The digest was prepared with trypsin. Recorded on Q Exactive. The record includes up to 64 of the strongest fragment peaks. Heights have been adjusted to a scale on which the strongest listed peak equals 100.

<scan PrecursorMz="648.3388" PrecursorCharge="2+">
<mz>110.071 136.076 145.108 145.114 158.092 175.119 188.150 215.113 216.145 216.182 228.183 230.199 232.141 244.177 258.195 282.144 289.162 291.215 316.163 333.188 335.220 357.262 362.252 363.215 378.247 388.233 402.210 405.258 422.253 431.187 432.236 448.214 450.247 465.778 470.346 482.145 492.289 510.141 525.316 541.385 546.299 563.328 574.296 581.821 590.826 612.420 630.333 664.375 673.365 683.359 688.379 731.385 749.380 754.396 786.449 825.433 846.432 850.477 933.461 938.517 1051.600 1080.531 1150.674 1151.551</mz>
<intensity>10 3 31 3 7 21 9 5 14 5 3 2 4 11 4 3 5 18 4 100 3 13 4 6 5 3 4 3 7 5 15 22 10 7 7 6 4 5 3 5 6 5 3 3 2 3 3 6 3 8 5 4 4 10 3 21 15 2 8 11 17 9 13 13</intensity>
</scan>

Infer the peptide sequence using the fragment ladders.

For the precursor at m/z 648.3388 in charge state 2+, the neutral mass is 1294.663 Da.

Series: y; read from: C-terminus; start: water plus a proton (19.018):
y1 175.119: +156.101 = R
y2 232.141: +57.022 = G
y3 333.188: +101.047 = T
y4 448.214: +115.026 = a gap consistent with D
y ion 749.380: +301.166 = residues left unassigned
y ion 846.432: +97.052 = P
y ion 933.461: +87.029 = S
y ion 1080.531: +147.070 = F
MH+ minus the last y ion: 215.14 = A with the terminal +144.10

The b series is read from the N-terminus and starts from a proton (1.007):
b1 216.145: +215.138 = A with the terminal +144.10
b2 363.215: +147.070 = F
b3 450.247: +87.032 = S

From these steps alone: [iTRAQ4plex]-AFSP[301.166][115.026]TGR.

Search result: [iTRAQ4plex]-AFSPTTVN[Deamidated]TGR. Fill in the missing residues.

The gap of 301.166 is TTV, calculated 301.164.
The gap of 115.026 is N[Deamidated], calculated 115.027.
Calculated mass 1294.664 Da; observed 1294.663 Da.

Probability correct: 99%
Assigned peaks: 333.188 is y3+, 145.108 is whole tag, 448.214 is y4+, 175.119 is y1+, 846.432 is y8+, 432.236 is b3-H2O+, 216.145 is b1+, 450.247 is b3+, 1080.531 is y10+, 188.150 is a1+, 933.461 is y9+, 158.092 is y1-NH3+, 422.253 is a3+, 363.215 is b2+, 431.187 is y4-NH3+, 215.113 is y2-NH3+, 232.141 is y2+, 749.380 is y7+, 316.163 is y3-NH3+, 731.385 is b6-H2O+, 630.333 is b5-H2O+, 335.220 is a2+